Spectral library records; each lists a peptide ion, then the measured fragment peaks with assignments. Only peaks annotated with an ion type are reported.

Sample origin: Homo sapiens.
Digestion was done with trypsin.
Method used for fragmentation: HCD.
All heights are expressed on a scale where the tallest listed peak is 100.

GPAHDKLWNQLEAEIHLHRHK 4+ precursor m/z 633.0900
110.073	64	imm H
127.088	37	a2+
129.104	21	y1-H2O+
155.083	45	b2+
159.093	43	imm W
251.152	21	int. IH
363.181	18	b4+
414.244	24	y6++
453.240	24	b8++
470.788	47	y7++
501.747	19	b9-NH3++
570.827	37	y9++
574.291	21	b10++
577.337	83	y4+
626.345	23	y10-H2O++
628.590	28	p-H2O++++
628.838	74	p-NH3++++
629.085	50	p-NH3++++ iso1
635.352	80	y10++
683.374	23	y11-NH3++
690.424	47	y5+
691.891	100	y11++
719.388	24	b7+
723.067	20	y17+++
746.915	21	y12-H2O++
747.413	41	y12-NH3++
755.922	40	y12++
768.753	28	y18+++
769.085	62	y18+++ iso1
792.430	41	y19+++
812.948	50	y13++
827.482	26	y6+
Match confidence: confident, 99%